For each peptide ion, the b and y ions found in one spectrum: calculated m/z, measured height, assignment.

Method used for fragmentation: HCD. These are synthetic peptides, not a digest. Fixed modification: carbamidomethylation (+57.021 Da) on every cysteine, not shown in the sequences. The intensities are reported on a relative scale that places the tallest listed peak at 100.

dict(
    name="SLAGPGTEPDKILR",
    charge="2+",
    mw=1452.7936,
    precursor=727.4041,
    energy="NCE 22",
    mz=[201.1234, 288.2030, 329.1819, 529.3820, 563.3168, 591.8275, 627.3461, 683.8881, 713.3464, 741.4617, 870.5043, 925.4261, 971.5520, 1028.5735, 1125.6262, 1182.6477, 1253.6848, 1279.6892],
    intensity=[8, 5, 5, 11, 70, 82, 100, 3, 6, 24, 13, 4, 4, 3, 25, 10, 5, 4],
    annotation=["b2", "y2", "b4", "y4", "y10++", "y11++", "y12++", "y13++", "b8", "y6", "y7", "b10", "y8", "y9", "y10", "y11", "y12", "b13"]
)

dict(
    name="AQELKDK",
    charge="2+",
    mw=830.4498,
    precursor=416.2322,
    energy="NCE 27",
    mz=[147.1128, 200.1030, 262.1397, 329.1456, 380.7136, 390.2347, 442.2296, 503.3188, 632.3614, 685.3515, 760.4199],
    intensity=[11, 50, 16, 12, 17, 13, 3, 26, 100, 8, 6],
    annotation=["y1", "b2", "y2", "b3", "y6++", "y3", "b4", "y4", "y5", "b6", "y6"]
)

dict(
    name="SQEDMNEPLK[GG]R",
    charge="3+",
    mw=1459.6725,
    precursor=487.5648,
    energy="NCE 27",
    mz=[175.1190, 216.0979, 314.2005, 345.1405, 417.2568, 435.7432, 460.1674, 501.2635, 530.3409, 558.7770, 591.2079, 623.2982, 627.3937, 705.2509, 756.4363, 834.2934, 870.4792, 1001.5197],
    intensity=[9, 21, 35, 4, 11, 2, 8, 3, 12, 2, 7, 5, 100, 8, 11, 4, 8, 2],
    annotation=["y1", "b2", "y4++", "b3", "y2", "y6++", "b4", "y7++", "y3", "y8++", "b5", "y9++", "y4", "b6", "y5", "b7", "y6", "y7"]
)

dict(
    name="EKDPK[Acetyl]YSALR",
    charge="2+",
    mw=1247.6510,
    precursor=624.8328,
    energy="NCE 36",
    mz=[175.1190, 258.1448, 288.2030, 359.2401, 373.1718, 390.2242, 438.7505, 446.2722, 560.3115, 609.3355, 779.4410, 876.4938, 991.5208],
    intensity=[11, 4, 2, 4, 14, 1, 36, 15, 2, 31, 14, 100, 19],
    annotation=["y1", "b2", "y2", "y3", "b3", "y6++", "y7++", "y4", "y9++", "y5", "y6", "y7", "y8"]
)